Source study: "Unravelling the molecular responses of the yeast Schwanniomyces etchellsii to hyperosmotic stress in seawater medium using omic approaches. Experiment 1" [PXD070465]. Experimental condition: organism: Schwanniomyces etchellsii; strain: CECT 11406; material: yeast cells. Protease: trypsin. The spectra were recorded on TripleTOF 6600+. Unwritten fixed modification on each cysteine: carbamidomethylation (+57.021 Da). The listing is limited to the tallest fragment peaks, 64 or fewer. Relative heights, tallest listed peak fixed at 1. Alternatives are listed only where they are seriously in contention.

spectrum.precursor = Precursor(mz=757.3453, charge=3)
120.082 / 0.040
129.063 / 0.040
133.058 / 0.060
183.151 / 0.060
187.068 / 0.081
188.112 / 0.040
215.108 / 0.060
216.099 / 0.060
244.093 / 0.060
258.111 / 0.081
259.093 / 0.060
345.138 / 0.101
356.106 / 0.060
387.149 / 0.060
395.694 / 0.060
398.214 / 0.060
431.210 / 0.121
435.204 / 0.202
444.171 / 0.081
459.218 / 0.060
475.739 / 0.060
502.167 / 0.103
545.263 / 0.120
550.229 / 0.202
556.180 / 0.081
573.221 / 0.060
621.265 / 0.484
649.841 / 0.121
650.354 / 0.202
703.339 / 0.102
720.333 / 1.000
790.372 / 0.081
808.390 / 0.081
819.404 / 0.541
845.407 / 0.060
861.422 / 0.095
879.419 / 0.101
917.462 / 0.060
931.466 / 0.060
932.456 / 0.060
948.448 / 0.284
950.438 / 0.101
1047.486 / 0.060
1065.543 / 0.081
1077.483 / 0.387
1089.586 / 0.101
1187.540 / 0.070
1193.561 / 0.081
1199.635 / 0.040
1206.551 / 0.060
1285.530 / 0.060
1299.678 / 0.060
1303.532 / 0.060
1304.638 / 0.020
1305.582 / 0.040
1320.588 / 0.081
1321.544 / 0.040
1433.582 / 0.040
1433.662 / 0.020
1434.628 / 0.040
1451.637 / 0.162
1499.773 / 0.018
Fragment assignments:
m/z 120.082: immonium F
m/z 216.099: b2
m/z 244.093: DQ internal
m/z 258.111: QE internal
m/z 259.093: EE internal
m/z 387.149: QEE internal
m/z 435.204: y3
m/z 444.171: ADQE internal
m/z 459.218: b4-NH3
m/z 545.263: b5-H2O
m/z 550.229: y4
m/z 621.265: y5
m/z 703.339: b7-H2O
m/z 720.333: y6
m/z 790.372: b8-H2O
m/z 808.390: b8
m/z 819.404: y7
m/z 861.422: b9-H2O
m/z 879.419: b9
m/z 932.456: b10-H2O
m/z 948.448: y8
m/z 1047.486: b11-H2O
m/z 1077.483: y9
m/z 1187.540: y10-H2O
m/z 1193.561: b12
m/z 1303.532: y11-NH3
m/z 1305.582: b13-NH3
m/z 1320.588: y11
m/z 1434.628: b14-NH3
m/z 1451.637: b14
Peptide matches: {"QSLFSSASAADQEEVVADCQK": "99%"}
Calculated monoisotopic mass: 2269.0169 Da | Error: -1.2 ppm | Share of listed intensity explained: 69% | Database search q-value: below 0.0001 | Residues the ladder does not order: Q1-S2, L3-S8, D11-Q12, C19-K21